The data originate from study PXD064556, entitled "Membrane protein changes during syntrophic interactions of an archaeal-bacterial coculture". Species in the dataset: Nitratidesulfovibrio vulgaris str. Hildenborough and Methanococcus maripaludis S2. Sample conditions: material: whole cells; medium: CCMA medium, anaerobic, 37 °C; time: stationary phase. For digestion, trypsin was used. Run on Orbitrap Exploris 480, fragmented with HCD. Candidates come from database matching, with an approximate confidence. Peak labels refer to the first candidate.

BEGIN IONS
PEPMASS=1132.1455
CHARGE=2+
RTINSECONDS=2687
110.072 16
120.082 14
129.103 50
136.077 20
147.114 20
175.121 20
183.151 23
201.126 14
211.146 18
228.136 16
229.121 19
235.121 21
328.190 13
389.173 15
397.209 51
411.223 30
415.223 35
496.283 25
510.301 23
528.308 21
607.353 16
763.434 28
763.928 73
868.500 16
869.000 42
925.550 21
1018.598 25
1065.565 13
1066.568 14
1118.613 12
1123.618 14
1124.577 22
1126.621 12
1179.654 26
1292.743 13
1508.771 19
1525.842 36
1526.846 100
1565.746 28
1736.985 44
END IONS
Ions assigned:
y1 +K: 147.114
y4 +SYV: 496.283
y9: 1065.565
y13: 1525.842
y13^2: 763.434
y15^2 +PI: 868.500
b2 +ID: 229.121
b3 +V: 328.190
b4 +S: 415.223
b5 +L: 528.308
y1-H2O: 129.103
b4-H2O: 397.209
b5-H2O: 510.301
b6-H2O: 607.353
a2: 201.126
imm. H: 110.072
imm. Y: 136.077
y9 M+1: 1066.568
Call: IDVSLPIPHLLNLQVDSYVK
Est. probability: 90%
Modified residues: none | Chemical formula: C105H171N25O30 | Monoisotopic mass: 2262.2624 Da | Error: +6.2 ppm | Bond coverage: 8 of 19 | Protein: DNA-directed RNA polymerase subunit beta (rpoB, Q727C7) | Protein's organism: Nitratidesulfovibrio vulgaris | Residues whose order the peaks leave open: I1-D2, P6-I7, P8-L11, N12-D16, S17-V19